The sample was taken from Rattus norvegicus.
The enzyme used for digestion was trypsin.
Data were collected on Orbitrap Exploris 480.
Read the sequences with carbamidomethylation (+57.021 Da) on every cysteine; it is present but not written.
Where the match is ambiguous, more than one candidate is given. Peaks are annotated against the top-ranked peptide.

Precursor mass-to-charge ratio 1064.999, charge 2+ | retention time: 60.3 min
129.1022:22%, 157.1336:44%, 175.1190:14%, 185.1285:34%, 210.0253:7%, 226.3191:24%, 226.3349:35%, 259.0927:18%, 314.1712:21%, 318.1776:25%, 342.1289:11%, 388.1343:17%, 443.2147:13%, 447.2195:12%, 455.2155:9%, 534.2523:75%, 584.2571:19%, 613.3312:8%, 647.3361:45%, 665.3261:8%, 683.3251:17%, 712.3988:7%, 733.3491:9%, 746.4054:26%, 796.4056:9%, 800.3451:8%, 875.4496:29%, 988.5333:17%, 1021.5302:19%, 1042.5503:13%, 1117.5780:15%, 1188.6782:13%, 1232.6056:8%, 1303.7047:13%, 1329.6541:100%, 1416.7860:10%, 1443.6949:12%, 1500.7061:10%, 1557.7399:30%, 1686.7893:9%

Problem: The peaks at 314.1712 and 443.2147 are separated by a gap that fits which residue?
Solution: Difference 129.0435, in line with glutamate (E) (residue mass 129.0426).

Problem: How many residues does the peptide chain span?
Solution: 20 residues.

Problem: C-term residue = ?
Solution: K = lysine.

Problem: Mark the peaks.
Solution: y3 +GNK at 318.1776 | y4 +E at 447.2195 | y5 +S at 534.2523 | y6 +I at 647.3361 | y7 +V at 746.4054 | y8 +E at 875.4496 | y9 +I at 988.5333 | y10 +E at 1117.5780 | y11 +D at 1232.6056 | y12 +P at 1329.6541 | y12²⁺ at 665.3261 | y13 +N at 1443.6949 | y14 +G at 1500.7061 | y15 +G at 1557.7399 | y16 +E at 1686.7893 | b2 +AI at 185.1285 | b3 +E at 314.1712 | b4 +E at 443.2147 | b8 at 800.3451 | y1-H2O at 129.1022 | a2 at 157.1336 | internal-EE at 259.0927 | internal-PDE at 342.1289 | internal-EEE at 388.1343 | internal-PDEI at 455.2155 | internal-PDEIE at 584.2571 | internal-PDEIEV at 683.3251

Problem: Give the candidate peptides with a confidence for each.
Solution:
1) AIEEEGGNPDEIEVISEGNK (99%)

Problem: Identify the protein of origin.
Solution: Scaffold attachment factor B1 (Safb, O88453), residues 64 to 83.

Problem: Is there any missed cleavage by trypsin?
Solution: Zero missed sites.